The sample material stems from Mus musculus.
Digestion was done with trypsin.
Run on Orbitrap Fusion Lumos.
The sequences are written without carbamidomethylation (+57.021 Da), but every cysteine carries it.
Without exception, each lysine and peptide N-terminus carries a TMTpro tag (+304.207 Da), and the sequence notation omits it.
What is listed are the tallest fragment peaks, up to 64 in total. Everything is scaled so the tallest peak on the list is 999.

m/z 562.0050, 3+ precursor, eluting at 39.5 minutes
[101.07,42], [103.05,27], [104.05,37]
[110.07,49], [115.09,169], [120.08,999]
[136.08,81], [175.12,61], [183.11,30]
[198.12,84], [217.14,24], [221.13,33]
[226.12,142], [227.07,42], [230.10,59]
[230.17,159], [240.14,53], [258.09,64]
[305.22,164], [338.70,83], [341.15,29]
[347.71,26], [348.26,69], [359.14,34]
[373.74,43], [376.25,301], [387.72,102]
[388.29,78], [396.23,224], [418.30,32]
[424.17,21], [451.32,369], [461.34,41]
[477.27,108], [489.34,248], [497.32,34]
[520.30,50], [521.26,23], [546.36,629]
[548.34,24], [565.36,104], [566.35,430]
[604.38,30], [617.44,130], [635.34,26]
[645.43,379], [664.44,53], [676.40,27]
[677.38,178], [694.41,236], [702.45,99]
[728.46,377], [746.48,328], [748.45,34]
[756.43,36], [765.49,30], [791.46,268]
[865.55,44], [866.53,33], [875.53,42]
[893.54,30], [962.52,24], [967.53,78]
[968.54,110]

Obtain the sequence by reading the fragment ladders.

The uncharged mass of the precursor at m/z 562.0050 (3+) is 1682.993 Da.

y-ion series, C-terminus onward, starting at 19.018 (water plus a proton):
y1 451.32: +432.30 = K(+304.21)
y2 566.35: +115.03 = D
y3 694.41: +128.06 = Q
y4 791.46: +97.05 = P
Spacing between the final y ion and MH+: 892.54 = an unassigned stretch

From the N-terminus, the b series, with one proton (1.007) as its origin:
b1 376.25: +375.24 = A with the terminal +304.21
b2 489.34: +113.09 = L/I
b3 546.36: +57.02 = G
b4 645.43: +99.07 = V
b5 746.48: +101.05 = T
b6 893.54: +147.06 = F

Calculated mass 1682.985 Da; matched peptide AIGVTFPQDK. Caveat: nothing in these steps tells L from I.

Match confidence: confident
What each peak is:
101.07: imm. Q
120.08: imm. F
198.12: int. PQ-CO
226.12: int. PQ
305.22: intact tag
338.70: y3-H2O(2+)
341.15: int. PQD
347.71: y3(2+)
348.26: a1
376.25: b1
387.72: y4-NH3(2+)
396.23: y4(2+)
451.32: y1
461.34: a2
489.34: b2
520.30: y6(2+)
546.36: b3
548.34: y2-H2O
566.35: y2
617.44: a4
645.43: b4
676.40: y3-H2O
677.38: y3-NH3
694.41: y3
728.46: b5-H2O
746.48: b5
791.46: y4
865.55: a6
875.53: b6-H2O
893.54: b6